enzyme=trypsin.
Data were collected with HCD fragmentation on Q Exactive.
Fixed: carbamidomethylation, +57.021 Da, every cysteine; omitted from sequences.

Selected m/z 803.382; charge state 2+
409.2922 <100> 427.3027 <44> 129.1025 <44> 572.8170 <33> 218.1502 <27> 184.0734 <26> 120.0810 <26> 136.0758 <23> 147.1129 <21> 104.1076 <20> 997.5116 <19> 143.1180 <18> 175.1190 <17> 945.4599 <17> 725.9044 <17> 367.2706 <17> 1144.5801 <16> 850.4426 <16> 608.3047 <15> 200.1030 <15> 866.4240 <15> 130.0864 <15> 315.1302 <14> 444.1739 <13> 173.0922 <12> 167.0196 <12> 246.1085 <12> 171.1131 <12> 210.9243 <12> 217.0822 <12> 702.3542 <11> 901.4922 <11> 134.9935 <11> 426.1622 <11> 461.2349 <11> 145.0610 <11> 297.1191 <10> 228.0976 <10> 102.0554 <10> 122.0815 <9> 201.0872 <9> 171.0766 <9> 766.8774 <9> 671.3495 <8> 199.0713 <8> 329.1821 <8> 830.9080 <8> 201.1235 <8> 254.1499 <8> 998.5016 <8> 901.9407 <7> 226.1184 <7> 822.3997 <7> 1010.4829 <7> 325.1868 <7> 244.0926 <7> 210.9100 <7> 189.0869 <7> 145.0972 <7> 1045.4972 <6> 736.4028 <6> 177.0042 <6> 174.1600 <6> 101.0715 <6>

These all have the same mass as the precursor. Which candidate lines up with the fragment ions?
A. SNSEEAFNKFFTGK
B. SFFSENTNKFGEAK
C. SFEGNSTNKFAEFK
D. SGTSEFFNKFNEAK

D

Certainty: 99%
Fragment assignments:
ion	m/z
immonium E	102.0554
immonium F	120.0810
y1-18	129.1025
y1-17	130.0864
b2	145.0610
y1	147.1129
y2-17	201.1235
y2	218.1502
b3-18	228.0976
b3	246.1085
b4-18	315.1302
y3-18	329.1821
b5-18	444.1739
y4	461.2349
y5	608.3047
y6	736.4028
y7	850.4426
y8	997.5116
y9	1144.5801